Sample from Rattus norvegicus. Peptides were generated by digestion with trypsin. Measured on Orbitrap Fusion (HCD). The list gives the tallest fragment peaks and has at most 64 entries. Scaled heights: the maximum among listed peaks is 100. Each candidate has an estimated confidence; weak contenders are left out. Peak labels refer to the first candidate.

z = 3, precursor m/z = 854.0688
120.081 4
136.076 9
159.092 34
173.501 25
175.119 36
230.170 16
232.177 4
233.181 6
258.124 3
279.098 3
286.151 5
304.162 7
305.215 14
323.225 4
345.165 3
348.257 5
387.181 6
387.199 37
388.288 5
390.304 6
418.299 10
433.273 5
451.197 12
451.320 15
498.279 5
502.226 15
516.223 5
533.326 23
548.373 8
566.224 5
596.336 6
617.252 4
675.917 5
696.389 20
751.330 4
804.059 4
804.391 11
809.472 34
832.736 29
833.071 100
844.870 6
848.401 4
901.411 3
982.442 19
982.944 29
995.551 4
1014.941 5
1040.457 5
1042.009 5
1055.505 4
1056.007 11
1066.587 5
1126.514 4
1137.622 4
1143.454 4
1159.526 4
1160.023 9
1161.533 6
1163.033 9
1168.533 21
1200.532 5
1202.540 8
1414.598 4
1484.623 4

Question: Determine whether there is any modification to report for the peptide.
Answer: Yes: a TMTpro tag on the N-terminus and oxidation on M16.

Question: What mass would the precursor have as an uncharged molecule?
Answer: 2559.185 Da; that is (m/z − 1.00728) times 3.

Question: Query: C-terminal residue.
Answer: Arginine, written R.

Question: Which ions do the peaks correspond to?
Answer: y1 +R 175.119 | y2 +E 304.162 | y3 +M(+15.99) 451.197 | y4 +D 566.224 | b1 +(+304.21)-L 418.299 | b2 +D 533.326 | b3 +Y 696.389 | b4 +L 809.472 | b5 +W 995.551 | b6 +A 1066.587 | b7 +A 1137.622 | b15²⁺ 1055.505 | y2-H2O 286.151 | y3-CH4SO 387.199 | y4-CH4SO 502.226 | y5-CH4SO 617.252 | a1 390.304 | prec-CH4SO³⁺ 832.736 | prec-NH3³⁺ 848.401 | Imm-Y 136.076 | Imm-W 159.092 | whole tag 305.215

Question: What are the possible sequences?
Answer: (+304.21)-LDYLWAAQAEEERDDM(+15.99)ER
Assignment confidence: firm, 99%

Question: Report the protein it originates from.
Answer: Adenylate cyclase type 1 (Adcy1, A0ABK0LB28), residues 810 to 827.

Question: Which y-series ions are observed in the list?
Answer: y1, y2, y3 and y4.

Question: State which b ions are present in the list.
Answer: b1, b2, b3, b4, b5, b6, b7 and b15.